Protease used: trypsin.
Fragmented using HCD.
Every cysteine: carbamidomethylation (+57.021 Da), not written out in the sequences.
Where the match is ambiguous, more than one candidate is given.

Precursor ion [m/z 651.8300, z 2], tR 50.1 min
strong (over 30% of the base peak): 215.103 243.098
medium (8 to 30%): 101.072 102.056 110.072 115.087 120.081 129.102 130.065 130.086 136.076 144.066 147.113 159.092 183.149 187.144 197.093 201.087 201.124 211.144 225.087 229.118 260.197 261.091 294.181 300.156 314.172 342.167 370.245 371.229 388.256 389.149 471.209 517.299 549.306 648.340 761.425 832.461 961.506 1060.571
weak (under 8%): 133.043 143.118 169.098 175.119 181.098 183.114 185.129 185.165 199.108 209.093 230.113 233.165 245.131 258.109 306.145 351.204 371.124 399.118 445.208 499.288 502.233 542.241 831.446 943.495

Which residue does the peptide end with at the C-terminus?
It is lysine (K).

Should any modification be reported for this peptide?
Yes, it bears acetylation on the N-terminus.

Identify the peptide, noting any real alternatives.
(+42.01)-AEVEAIMEQLK (confidence 0.90)

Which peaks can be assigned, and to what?
101.072 -> Q immonium, 102.056 -> E immonium, 129.102 -> y1-H2O, 130.086 -> y1-NH3, 147.113 -> y1, 185.129 -> int. AI, 201.087 -> int. EA, 201.124 -> int. EV-CO, 215.103 -> a2, 225.087 -> b2-H2O, 229.118 -> int. EV, 230.113 -> int. EQ-CO, 243.098 -> b2, 245.131 -> int. IM, 258.109 -> int. EQ, 260.197 -> y2, 261.091 -> int. ME, 300.156 -> int. VEA, 314.172 -> a3, 342.167 -> b3, 370.245 -> y3-H2O, 371.229 -> y3-NH3, 388.256 -> y3, 389.149 -> int. MEQ, 471.209 -> b4, 499.288 -> y4-H2O, 502.233 -> int. IMEQ, 517.299 -> y4, 542.241 -> b5, 648.340 -> y5, 761.425 -> y6, 832.461 -> y7, 943.495 -> y8-H2O, 961.506 -> y8, 1060.571 -> y9